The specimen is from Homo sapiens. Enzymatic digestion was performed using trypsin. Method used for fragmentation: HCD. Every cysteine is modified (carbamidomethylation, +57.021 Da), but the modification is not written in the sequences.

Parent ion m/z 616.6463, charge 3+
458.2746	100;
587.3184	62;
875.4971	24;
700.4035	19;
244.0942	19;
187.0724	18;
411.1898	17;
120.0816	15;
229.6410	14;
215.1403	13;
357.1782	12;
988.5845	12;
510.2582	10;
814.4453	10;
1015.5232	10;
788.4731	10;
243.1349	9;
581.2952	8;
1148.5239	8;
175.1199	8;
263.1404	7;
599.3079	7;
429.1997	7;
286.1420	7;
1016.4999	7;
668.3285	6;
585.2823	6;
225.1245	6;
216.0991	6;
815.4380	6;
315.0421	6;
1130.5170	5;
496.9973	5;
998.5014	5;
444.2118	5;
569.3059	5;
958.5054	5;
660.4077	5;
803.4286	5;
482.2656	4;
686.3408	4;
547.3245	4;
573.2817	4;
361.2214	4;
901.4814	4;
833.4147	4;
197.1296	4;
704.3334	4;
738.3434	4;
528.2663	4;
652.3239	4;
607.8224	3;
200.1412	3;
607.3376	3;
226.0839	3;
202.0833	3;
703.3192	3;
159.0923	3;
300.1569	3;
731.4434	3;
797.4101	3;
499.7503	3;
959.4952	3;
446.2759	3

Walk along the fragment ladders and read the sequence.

With m/z 616.6463 and charge 3+, the precursor has a neutral mass of 1846.917 Da.

The y ions, taken from the C-terminus, build up from water plus a proton (19.018):
y1 175.1199: +156.1021 = R
y3 361.2214: +186.1015 = a gap (could be S + V, in either order)
y4 458.2746: +97.0532 = P
y5 587.3184: +129.0438 = E
y6 700.4035: +113.0851 = L/I
y7 814.4453: +114.0418 = N
y8 901.4814: +87.0361 = S
y9 958.5054: +57.0240 = G
y10 1015.5232: +57.0178 = G
Step from the final y ion to the whole peptide (MH+): 832.40 = unidentified residues

The b ladder begins at 1.007 (a proton) and is read from the N-terminus:
b2 243.1349: +242.1276 = a gap (could be E + L/I, or K + N, in either order)
b3 300.1569: +57.0220 = G
b4 429.1997: +129.0428 = E
b5 528.2663: +99.0666 = V
b6 599.3079: +71.0416 = A
b7 686.3408: +87.0329 = S
b8 833.4147: +147.0739 = F
b? 1148.5239: +315.1092 = a gap (could be E + W, in either order)

These steps get as far as [242.1276]GEVASFGGSNLEP[186.1015]R, leaving the gaps open. Leu and Ile weigh the same, so both are written L.

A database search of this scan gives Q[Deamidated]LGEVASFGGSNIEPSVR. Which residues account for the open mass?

242.1276 = Q[Deamidated]L (calculated 242.127)
186.1015 = SV (calculated 186.100)
The peptide's calculated mass is 1846.906 Da.

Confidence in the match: 0.99
Peak labels: 120.0816 (immonium F); 175.1199 (y1); 187.0724 (int(GE)); 202.0833 (int(SN)); 215.1403 (a2); 225.1245 (b2-H2O); 229.6410 (y4^2+); 243.1349 (b2); 286.1420 (int(GEV)); 300.1569 (b3); 357.1782 (int(NIE)); 361.2214 (y3); 411.1898 (b4-H2O); 429.1997 (b4); 444.2118 (int(SNIE)); 458.2746 (y4); 499.7503 (y10-NH3^2+); 510.2582 (b5-H2O); 528.2663 (b5); 569.3059 (y5-H2O); 573.2817 (y11-NH3^2+); 581.2952 (b6-H2O); 587.3184 (y5); 599.3079 (b6); 652.3239 (y13-NH3^2+); 668.3285 (b7-H2O); 686.3408 (b7); 700.4035 (y6); 814.4453 (y7); 833.4147 (b8); 901.4814 (y8); 958.5054 (y9); 998.5014 (y10-NH3); 1015.5232 (y10); 1130.5170 (b12-H2O); 1148.5239 (b12)